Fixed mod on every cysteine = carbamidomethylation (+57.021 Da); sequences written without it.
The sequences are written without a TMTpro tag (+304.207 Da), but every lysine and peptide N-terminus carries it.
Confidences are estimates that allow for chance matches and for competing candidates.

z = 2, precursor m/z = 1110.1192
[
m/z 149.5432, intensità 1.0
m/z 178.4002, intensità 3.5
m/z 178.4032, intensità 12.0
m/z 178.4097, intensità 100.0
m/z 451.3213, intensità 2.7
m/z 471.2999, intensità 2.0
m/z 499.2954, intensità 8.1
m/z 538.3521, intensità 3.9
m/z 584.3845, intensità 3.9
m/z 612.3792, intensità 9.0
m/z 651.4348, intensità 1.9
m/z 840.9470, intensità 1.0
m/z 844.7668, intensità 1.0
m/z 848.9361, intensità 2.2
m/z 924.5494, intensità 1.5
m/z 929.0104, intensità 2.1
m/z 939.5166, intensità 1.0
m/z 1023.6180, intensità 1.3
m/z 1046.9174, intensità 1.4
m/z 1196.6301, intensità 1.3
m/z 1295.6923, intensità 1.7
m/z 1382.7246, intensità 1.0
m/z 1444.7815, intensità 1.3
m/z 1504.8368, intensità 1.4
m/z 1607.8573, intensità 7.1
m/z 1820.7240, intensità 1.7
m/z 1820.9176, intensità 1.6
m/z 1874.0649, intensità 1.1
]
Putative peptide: GHIPTEEQVSWLSK
Probability: 0.99
Close rivals: none
Modifications: only the fixed ones
Theoretical neutral mass: 2218.2243 Da
Precursor mass error: -0.2 ppm
Bond coverage: 9 of 13
Termini: one end was not made by the enzyme
Order not fixed by the main ion series: G1-H2, P4-E6, E7-Q8
Ions assigned:
- 451.32: y1
- 471.30: a2
- 499.30: b2
- 538.35: y2
- 584.38: a3
- 612.38: b3
- 651.43: y3
- 924.55: y5
- 939.52: b6
- 1023.62: y6
- 1196.63: b8
- 1295.69: b9
- 1382.72: b10
- 1607.86: y11

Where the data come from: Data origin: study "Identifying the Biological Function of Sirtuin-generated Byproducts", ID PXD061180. The analysed material came from Homo sapiens. Recorded for this sample: strain: HCT116; material: cell lysate; extract: soluble fraction after 48-58 °C heat gradient; multiplexed treatments: water control, O-acetyl-ADP-ribose, ADP-ribose, nicotinamide, NAD, AMP (1 mM each). Peptides were generated by digestion with trypsin. Instrument: Orbitrap Fusion Lumos; fragmentation: HCD.